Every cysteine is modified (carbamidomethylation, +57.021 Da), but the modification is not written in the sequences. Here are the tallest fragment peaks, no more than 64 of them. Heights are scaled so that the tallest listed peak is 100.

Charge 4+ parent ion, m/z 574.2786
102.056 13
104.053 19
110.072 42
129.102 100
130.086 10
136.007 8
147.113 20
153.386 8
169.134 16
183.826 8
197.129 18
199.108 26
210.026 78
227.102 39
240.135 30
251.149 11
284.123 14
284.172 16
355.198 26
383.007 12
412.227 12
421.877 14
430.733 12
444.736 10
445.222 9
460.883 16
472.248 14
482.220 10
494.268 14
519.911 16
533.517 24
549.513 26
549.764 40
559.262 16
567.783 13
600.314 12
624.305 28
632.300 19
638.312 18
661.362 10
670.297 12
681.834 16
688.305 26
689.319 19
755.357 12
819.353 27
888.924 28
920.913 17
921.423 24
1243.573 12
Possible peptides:
- VPEKPADLHM[+15.9949]VEIMEM[+15.9949]QHK	0.99
Modifications: oxidation on M10 and oxidation on M16
Molecular formula: C98H160N26O31S3
Precursor mass error: -2.3 ppm
Intensity explained: 60%
Bonds covered: 14 of 18
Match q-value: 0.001
Observed mass: 2293.085 Da
Residues the ladder does not order: E3-K4, P5-D7, V11-E12
Assigned peaks:
ion	m/z
Imm-E	102.056
Imm-M	104.053
Imm-H	110.072
y1-H2O	129.102
y1-NH3	130.086
y1	147.113
a2	169.134
b2	197.129
int. PAD	284.123
y2	284.172
int. PEK	355.198
y3	412.227
y11+++	482.220
b9++	494.268
y12+++	519.911
y18++++	549.513
y18++++ isotope	549.764
y4	559.262
b10++	567.783
y5-CH4SO	624.305
int. PEKPAD	638.312
y5-H2O	670.297
b12++	681.834
y5	688.305
y6	819.353
y15-CH4SO++	888.924
y15++	920.913
y10-CH4SO	1243.573

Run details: Proteins were cut into peptides with trypsin. Data were collected with HCD fragmentation on Q Exactive.